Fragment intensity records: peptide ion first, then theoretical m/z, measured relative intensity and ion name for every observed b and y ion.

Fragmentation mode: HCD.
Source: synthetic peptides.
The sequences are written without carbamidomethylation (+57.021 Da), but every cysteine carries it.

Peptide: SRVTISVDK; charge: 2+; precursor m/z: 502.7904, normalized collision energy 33
147.113	95	y1
222.632	1	b4(2+)
262.140	100	y2
322.690	7	b6(2+)
343.209	4	b3
361.208	12	y3
372.224	1	b7(2+)
429.738	1	b8(2+)
444.257	11	b4
448.240	17	y4
459.274	2	y8(2+)
557.341	29	b5
561.324	4	y5
644.373	65	b6
662.372	7	y6
743.441	55	b7
761.440	9	y7
858.468	100	b8

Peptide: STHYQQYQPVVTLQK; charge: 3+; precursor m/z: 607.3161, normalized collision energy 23
147.113	1	y1
275.171	1	y2
294.689	1	y5(2+)
326.146	1	b3
373.167	6	b6(2+)
388.255	1	y3
392.750	32	y7(2+)
454.698	21	b7(2+)
456.779	1	y8(2+)
489.209	1	b4
489.303	5	y4
518.728	26	b8(2+)
538.311	1	y9(2+)
567.254	2	b9(2+)
588.372	11	y5
616.788	2	b10(2+)
617.268	7	b5
666.323	1	b11(2+)
687.440	4	y6
745.326	22	b6
784.493	100	y7
908.390	14	b7
912.551	5	y8
1036.448	12	b8
1075.615	1	y9

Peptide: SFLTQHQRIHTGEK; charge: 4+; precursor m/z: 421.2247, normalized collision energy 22
147.113	2	y1
217.616	1	y4(2+)
235.108	9	b2
333.177	1	y3
348.192	1	b3
369.200	1	y9(3+)
411.886	2	y10(3+)
420.738	5	y7(2+)
434.225	1	y4
445.569	19	y11(3+)
449.239	1	b4
483.264	100	y12(3+)
484.767	3	y8(2+)
512.595	1	b13(3+)
532.286	12	y13(3+)
553.297	7	y9(2+)
571.283	1	y5
617.326	6	y10(2+)
624.833	1	b10(2+)
667.850	8	y11(2+)
684.367	1	y6
724.392	1	y12(2+)